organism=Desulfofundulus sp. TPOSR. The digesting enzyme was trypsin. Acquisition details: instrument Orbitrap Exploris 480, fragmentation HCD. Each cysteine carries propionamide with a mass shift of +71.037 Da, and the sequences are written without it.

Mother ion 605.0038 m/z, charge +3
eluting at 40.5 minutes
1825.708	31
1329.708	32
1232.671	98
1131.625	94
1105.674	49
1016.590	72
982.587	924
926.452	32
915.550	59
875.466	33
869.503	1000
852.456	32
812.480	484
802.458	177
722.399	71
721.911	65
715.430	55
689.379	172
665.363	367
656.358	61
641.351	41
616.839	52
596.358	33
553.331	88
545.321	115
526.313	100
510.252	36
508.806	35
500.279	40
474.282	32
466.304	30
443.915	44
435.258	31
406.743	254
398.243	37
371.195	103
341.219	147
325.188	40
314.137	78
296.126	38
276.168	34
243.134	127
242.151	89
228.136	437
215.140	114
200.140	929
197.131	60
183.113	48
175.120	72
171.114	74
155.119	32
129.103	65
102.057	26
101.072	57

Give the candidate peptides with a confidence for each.
GALELPTDTLLYHLTR [0.99]

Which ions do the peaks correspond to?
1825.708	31 none
1329.708	32 y11
1232.671	98 y10
1131.625	94 y9
1105.674	49 none
1016.590	72 y8
982.587	924 none
926.452	32 none
915.550	59 y7
875.466	33 none
869.503	1000 none
852.456	32 none
812.480	484 none
802.458	177 y6
722.399	71 none
721.911	65 y12^2
715.430	55 none
689.379	172 y5
665.363	367 y11^2
656.358	61 y11-18^2
641.351	41 internal-PTDTLL
616.839	52 y10^2
596.358	33 none
553.331	88 none
545.321	115 none
526.313	100 y4
510.252	36 none
508.806	35 y8^2
500.279	40 none
474.282	32 none
466.304	30 none
443.915	44 none
435.258	31 none
406.743	254 none
398.243	37 none
371.195	103 b4
341.219	147 none
325.188	40 none
314.137	78 internal-PTD
296.126	38 internal-PTD-18
276.168	34 y2
243.134	127 none
242.151	89 b3
228.136	437 none
215.140	114 none
200.140	929 none
197.131	60 none
183.113	48 none
175.120	72 y1
171.114	74 none
155.119	32 none
129.103	65 none
102.057	26 imm. E
101.072	57 a2